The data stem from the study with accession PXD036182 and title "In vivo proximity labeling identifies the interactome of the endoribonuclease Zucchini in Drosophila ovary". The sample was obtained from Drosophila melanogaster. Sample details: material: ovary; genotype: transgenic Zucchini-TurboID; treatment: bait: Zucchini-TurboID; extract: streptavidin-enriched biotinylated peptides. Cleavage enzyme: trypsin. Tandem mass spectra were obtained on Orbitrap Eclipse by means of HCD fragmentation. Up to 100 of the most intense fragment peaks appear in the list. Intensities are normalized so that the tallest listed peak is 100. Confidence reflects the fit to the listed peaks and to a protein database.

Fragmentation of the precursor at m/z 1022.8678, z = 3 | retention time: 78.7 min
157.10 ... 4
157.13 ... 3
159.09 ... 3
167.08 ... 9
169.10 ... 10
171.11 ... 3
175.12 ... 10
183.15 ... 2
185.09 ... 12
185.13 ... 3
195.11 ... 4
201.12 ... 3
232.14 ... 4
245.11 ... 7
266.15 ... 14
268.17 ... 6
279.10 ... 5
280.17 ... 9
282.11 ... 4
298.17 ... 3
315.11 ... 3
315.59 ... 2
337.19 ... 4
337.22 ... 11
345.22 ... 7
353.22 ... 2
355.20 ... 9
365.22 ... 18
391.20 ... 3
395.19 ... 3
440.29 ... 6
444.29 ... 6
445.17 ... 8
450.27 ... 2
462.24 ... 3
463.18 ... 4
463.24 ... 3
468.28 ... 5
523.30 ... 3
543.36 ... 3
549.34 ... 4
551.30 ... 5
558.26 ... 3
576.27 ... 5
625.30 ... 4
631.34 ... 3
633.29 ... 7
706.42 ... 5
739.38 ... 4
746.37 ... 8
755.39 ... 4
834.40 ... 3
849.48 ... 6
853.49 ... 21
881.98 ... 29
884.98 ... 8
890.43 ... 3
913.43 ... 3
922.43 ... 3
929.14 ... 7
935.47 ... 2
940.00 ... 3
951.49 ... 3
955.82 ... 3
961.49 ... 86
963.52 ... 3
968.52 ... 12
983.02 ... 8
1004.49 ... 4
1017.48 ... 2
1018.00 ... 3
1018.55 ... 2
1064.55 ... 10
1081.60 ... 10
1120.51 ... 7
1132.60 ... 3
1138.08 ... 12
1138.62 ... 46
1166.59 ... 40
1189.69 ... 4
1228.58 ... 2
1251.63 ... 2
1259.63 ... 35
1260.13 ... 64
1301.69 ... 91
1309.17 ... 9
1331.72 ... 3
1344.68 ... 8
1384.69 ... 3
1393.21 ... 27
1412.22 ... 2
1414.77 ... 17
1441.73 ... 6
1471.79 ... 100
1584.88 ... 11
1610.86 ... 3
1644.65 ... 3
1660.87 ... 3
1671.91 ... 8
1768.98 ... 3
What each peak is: a2 157.13, Imm-W 159.09, y1 175.12, b2 185.13, internal PPA 266.15, internal PAV 268.17, internal PPAV 365.22, b5 450.27, b6 549.34, internal PPAVW 551.30, y7 849.48, y15(2+) 881.98, y24(3+) 929.14, y25(3+) 961.49, y8 963.52, y17(2+) 983.02, y18(2+) 1064.55, y19(2+) 1138.08, y20(2+) 1166.59, y10 1189.69, y21(2+) 1259.63, y21(2+) iso1 1260.13, y22(2+) 1309.17, y23(2+) 1344.68, y24-NH3(2+) 1384.69, y24(2+) 1393.21, y25(2+) 1441.73
Proposed sequence: ALPPAVWGFYSDGC[Carbamidomethyl]SIRLLNPSTYLIR (firm, 99%)
PTMs: carbamidomethylation on C14; Chemical formula: C142H216N36O38S; Calculated mass: 3065.5797 Da; Mass error: +0.6 ppm; Share of listed intensity explained: 41%; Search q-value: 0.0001; From protein: Bifunctional lysine-specific demethylase and histidyl-hydroxylase NO66 (NO66, Q7K4H4); Location: 292-318; Species: Drosophila melanogaster; Residues the ladder does not order: A1-L2, S11-D12, G13-R17, P21-I26